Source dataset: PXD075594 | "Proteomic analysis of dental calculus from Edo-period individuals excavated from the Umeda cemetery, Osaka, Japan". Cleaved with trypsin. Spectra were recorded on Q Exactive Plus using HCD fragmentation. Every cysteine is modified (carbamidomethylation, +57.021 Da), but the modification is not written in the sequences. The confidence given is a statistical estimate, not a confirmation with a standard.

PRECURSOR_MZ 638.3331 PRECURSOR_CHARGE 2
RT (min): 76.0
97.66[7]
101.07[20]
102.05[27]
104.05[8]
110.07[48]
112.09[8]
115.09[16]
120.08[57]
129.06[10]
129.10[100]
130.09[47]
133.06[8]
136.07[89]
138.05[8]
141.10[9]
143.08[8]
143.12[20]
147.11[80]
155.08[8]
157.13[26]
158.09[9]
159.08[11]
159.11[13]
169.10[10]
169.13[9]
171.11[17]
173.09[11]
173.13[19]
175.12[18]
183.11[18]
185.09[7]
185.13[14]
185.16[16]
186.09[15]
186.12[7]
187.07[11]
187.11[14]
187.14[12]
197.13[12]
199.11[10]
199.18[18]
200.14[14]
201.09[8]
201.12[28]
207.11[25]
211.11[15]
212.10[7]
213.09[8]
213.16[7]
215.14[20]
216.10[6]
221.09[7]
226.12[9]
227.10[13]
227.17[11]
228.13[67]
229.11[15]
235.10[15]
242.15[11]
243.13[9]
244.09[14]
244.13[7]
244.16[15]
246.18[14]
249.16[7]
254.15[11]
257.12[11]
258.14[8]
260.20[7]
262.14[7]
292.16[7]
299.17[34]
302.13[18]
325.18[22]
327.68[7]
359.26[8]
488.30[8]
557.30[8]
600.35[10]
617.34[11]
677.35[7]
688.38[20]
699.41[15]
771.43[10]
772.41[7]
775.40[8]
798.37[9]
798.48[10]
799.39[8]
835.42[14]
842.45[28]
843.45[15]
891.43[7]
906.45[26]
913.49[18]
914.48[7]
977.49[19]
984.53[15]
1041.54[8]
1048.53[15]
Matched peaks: 102.05 E immonium, 104.05 M immonium, 129.10 y_1-H2O+, 130.09 y_1-NH3+, 147.11 y_1+, 200.14 a_2+, 211.11 b_2-NH3+, 228.13 b_2+, 246.18 y_2+, 257.12 internal-NAA, 299.17 b_3+, 359.26 y_3+, 488.30 y_4+, 617.34 y_5+, 688.38 y_6+, 835.42 y_7+, 842.45 y_8-CH4SO+, 906.45 y_8+, 913.49 y_9-CH4SO+, 977.49 y_9+, 984.53 y_10-CH4SO+, 1048.53 y_10+
Top candidate: INAAAM(ox)AEELVK (99%)
Modifications: oxidation on M6 | Calculated monoisotopic mass: 1274.6540 Da | Precursor error: -1.9 ppm | Matched intensity: 36% | Bonds covered: 10 of 11 | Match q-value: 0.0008 | Stretches of unproven order: I1-N2